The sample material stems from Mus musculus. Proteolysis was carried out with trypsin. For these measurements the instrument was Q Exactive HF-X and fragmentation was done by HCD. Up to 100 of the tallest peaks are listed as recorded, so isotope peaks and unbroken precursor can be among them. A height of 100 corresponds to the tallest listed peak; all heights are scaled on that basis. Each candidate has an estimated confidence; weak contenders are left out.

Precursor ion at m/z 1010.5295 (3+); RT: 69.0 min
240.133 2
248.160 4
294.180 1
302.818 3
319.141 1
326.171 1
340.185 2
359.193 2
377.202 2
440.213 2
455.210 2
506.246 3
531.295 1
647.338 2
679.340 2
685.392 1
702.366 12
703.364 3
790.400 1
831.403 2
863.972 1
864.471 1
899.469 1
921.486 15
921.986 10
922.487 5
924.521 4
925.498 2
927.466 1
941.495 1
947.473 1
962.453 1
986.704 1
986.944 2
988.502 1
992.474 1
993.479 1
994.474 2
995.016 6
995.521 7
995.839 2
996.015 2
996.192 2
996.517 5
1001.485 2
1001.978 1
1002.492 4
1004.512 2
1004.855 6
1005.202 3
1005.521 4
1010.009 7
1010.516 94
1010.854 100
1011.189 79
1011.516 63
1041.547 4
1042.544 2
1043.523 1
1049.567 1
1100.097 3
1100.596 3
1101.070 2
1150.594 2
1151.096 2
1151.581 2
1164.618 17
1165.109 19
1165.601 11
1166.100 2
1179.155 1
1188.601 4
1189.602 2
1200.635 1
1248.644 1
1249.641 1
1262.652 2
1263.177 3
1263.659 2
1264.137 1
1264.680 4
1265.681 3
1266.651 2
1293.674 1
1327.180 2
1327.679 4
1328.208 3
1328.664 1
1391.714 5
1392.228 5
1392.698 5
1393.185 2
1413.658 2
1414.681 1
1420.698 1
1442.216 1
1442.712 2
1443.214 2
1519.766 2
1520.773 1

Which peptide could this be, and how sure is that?
TARVNMTVRQVLATGQDFPLEPVEETK, probability 99%

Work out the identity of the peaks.
| m/z | ion |
|---|---|
| 1165.11 | b21^2 isotope |
| 1164.62 | b21^2 |
| 921.49 | b17^2 |
| 702.37 | y6 |
| 1165.60 | b21^2 2nd isotope |
| 921.99 | b17^2 isotope |
| 995.52 | b18^2 isotope |
| 1004.86 | precursor-NH3^3 |
| 995.02 | b18^2 |
| 1392.23 | b25^2 isotope |
| 1391.71 | b25^2 |
| 922.49 | b17^2 2nd isotope |
| 996.52 | b18^2 3rd isotope |
| 1188.60 | y10 |
| 248.16 | y2 |
| 1327.68 | b24^2 isotope |
| 1041.55 | y9 |
| 1100.60 | b20^2 isotope |
| 1100.10 | b20^2 |
| 506.25 | y4 |
| 703.36 | y6 isotope |
| 1327.18 | b24^2 |
| 1262.65 | b23^2 |
| 1004.51 | precursor-H2O^3 |
| 996.02 | b18^2 2nd isotope |
| 1166.10 | b21^2 3rd isotope |
| 1042.54 | y9 isotope |
| 1189.60 | y10 isotope |
| 377.20 | y3 |
| 1443.21 | b26^2 2nd isotope |
| 340.19 | PLE internal |
| 455.21 | EPVE internal |
| 831.40 | y7 |
| 1442.71 | b26^2 isotope |
| 359.19 | y3-H2O |
| 864.47 | b16^2 isotope |
| 685.39 | b12^2 |
| 927.47 | y8-NH3 |
| 1414.68 | y12-NH3 |
| 863.97 | b16^2 |
| 326.17 | EPV internal |
| 1442.22 | b26^2 |

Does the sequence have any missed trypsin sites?
The missed-cleavage count is 2, with no cut after R3 and R9.